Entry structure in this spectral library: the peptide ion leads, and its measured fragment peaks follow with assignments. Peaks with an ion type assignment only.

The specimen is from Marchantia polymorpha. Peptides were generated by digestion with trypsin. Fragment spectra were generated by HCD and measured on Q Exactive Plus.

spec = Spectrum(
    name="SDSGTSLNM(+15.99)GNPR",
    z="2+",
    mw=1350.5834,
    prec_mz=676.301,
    peaks=[(272.17, 100, "y2"), (904.43, 90, "y8"), (704.31, 76, "y6"), (203.07, 69, "b2"), (840.43, 53, "y8-64"), (443.23, 40, "y4"), (175.12, 38, "y1"), (817.39, 35, "y7"), (175.07, 32, "a2"), (590.27, 31, "y5"), (753.39, 26, "y7-64"), (329.11, 25, "b4-18"), (1149.53, 23, "y11"), (228.10, 19, "SGT-18 internal"), (246.11, 17, "SGT internal"), (448.17, 16, "b5"), (386.21, 15, "y3"), (430.15, 14, "b5-18"), (347.12, 13, "b4")]
)
Assignment confidence: 0.99

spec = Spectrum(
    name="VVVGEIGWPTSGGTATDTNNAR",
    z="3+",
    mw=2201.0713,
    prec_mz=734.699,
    peaks=[(199.14, 100, "b2"), (171.15, 89, "a2"), (791.36, 84, "y7"), (672.81, 65, "y14-18^2"), (681.81, 54, "y14^2"), (575.29, 50, "y5"), (690.31, 49, "y6"), (862.40, 47, "y8"), (1344.61, 38, "y14-18"), (286.14, 29, "VGE internal"), (1164.52, 28, "y12"), (1077.49, 24, "y11"), (1362.62, 23, "y14"), (159.09, 21, "immonium W"), (840.46, 20, "b8"), (484.28, 18, "b5"), (171.11, 17, "IG internal"), (199.11, 17, "PT internal"), (385.21, 15, "VVGE internal"), (1020.47, 15, "y10"), (1146.51, 13, "y12-18"), (474.24, 13, "y4"), (963.45, 13, "y9"), (1059.48, 12, "y11-18"), (399.22, 12, "VGEI internal"), (298.21, 12, "b3"), (244.11, 11, "GW internal"), (175.12, 11, "y1"), (654.38, 11, "b7"), (268.13, 11, "VGE-18 internal"), (501.23, 10, "PTSGGT internal"), (300.15, 10, "GEI internal"), (1265.57, 9, "y13"), (343.17, 8, "y3-17"), (473.22, 8, "y9-18^2"), (765.85, 8, "y15-18^2"), (157.10, 7, "VG internal"), (573.76, 7, "y12-18^2"), (181.10, 7, "PT-18 internal"), (812.47, 7, "a8"), (1247.56, 7, "y13-18"), (355.23, 7, "b4"), (256.16, 7, "VVG internal"), (360.20, 7, "y3"), (246.16, 7, "y2"), (145.10, 7, "TA-28 internal"), (173.09, 6, "TA internal"), (844.39, 6, "y8-18"), (187.07, 6, "GE internal"), (774.85, 5, "y15^2"), (822.44, 5, "b8-18"), (129.10, 5, "VG-28 internal"), (217.08, 4, "TD internal"), (773.35, 4, "y7-18"), (243.13, 4, "EI internal"), (400.18, 4, "PTSGG internal"), (794.36, 4, "y16-18^2"), (422.70, 4, "y8-18^2"), (387.18, 4, "y7-18^2"), (102.06, 4, "immonium E")]
)
Assignment confidence: 0.99